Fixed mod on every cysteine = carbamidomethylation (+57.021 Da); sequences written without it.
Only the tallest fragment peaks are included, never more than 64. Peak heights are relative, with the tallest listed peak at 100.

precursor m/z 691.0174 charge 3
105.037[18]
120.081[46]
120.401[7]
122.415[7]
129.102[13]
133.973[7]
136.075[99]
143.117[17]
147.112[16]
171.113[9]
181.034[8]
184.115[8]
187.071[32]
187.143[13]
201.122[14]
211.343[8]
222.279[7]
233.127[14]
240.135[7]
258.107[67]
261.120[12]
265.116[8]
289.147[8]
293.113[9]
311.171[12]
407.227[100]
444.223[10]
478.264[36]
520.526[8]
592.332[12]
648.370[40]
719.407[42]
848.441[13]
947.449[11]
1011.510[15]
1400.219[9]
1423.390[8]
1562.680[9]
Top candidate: ADAVTLDGGFIYEAGLAPYK
Confidence: very strong, 99%
Modified residues: none | Monoisotopic mass: 2070.0310 Da | Error: -0.3 ppm | Intensity explained: 78% | Order taken from the database: A1-D2, V4-F10, G15-L16, P18-Y19
Peak annotations:
105.037[18] = ?
120.081[46] = imm. F
120.401[7] = ?
122.415[7] = ?
129.102[13] = y1-18
133.973[7] = ?
136.075[99] = imm. Y
143.117[17] = internal AV-28
147.112[16] = y1
171.113[9] = internal AV
181.034[8] = ?
184.115[8] = ?
187.071[32] = b2
187.143[13] = ?
201.122[14] = internal VT
211.343[8] = ?
222.279[7] = ?
233.127[14] = internal PY-28
240.135[7] = ?
258.107[67] = b3
261.120[12] = internal PY
265.116[8] = internal YE-28
289.147[8] = ?
293.113[9] = internal YE
311.171[12] = ?
407.227[100] = y3
444.223[10] = ?
478.264[36] = y4
520.526[8] = ?
592.332[12] = ?
648.370[40] = y6
719.407[42] = y7
848.441[13] = y8
947.449[11] = b10
1011.510[15] = y9
1400.219[9] = ?
1423.390[8] = ?
1562.680[9] = ?

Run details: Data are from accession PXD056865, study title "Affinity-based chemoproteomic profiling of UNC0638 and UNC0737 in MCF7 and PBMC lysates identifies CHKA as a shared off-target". Organism(s): Homo sapiens. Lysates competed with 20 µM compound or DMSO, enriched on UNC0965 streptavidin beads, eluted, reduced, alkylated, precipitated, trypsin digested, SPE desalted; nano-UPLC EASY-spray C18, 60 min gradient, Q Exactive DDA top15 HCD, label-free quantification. Sample details: strain: peripheral blood mononuclear cells; material: whole cell lysate; extract: affinity pull-down on immobilised UNC0965 (biotinylated UNC0638). Cleavage enzyme: trypsin. Source instrument: Q Exactive. Fragments with a clear isotope pattern were recalculated as singly charged ions.